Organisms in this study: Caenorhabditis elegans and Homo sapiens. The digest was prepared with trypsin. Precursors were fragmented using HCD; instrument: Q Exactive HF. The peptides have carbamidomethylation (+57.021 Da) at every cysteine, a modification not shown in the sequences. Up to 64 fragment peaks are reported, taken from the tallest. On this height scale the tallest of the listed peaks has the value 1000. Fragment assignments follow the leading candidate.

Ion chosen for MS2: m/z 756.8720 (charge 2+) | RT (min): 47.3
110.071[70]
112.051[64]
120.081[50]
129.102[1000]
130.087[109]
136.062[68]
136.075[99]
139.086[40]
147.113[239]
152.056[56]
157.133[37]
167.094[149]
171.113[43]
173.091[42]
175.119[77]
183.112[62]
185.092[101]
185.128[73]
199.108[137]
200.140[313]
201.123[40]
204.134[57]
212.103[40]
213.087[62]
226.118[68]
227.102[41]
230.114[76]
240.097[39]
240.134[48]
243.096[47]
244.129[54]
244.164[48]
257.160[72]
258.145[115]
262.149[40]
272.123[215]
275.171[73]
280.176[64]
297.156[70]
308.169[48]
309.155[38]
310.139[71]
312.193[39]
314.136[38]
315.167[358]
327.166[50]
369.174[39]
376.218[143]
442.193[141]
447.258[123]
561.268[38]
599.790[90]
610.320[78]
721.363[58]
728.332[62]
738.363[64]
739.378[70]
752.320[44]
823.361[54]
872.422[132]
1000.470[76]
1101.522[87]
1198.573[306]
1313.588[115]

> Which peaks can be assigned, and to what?
- y1 +K, 147.113
- y2 +Q, 275.171
- y3 +T, 376.218
- y4 +A, 447.258
- y5 +Y, 610.320
- y7 +DF, 872.422
- y8 +Q, 1000.470
- y9 +T, 1101.522
- y10 +P, 1198.573
- y10++, 599.790
- b2 +AK, 200.140
- b3 +D, 315.167
- y1-H2O, 129.102
- y1-NH3, 130.087
- y2-H2O, 257.160
- y2-NH3, 258.145
- y6-H2O, 739.378
- b2-NH3, 183.112
- b3-H2O, 297.156
- PT-CO internal, 171.113
- AT internal, 173.091
- DP-CO internal, 185.092
- PT internal, 199.108
- TQ-H2O internal, 212.103
- DP internal, 213.087
- TQ internal, 230.114
- KD internal, 244.129
- PTQ-H2O internal, 309.155
- DPT internal, 314.136
- PTQ internal, 327.166
- DPTQ internal, 442.193
- PTQDFY internal, 752.320
- imm(F), 120.081
- imm(Y), 136.075

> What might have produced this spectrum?
1) AKDPTQDFYATQK: near certain, 99%

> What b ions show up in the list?
b2 and b3.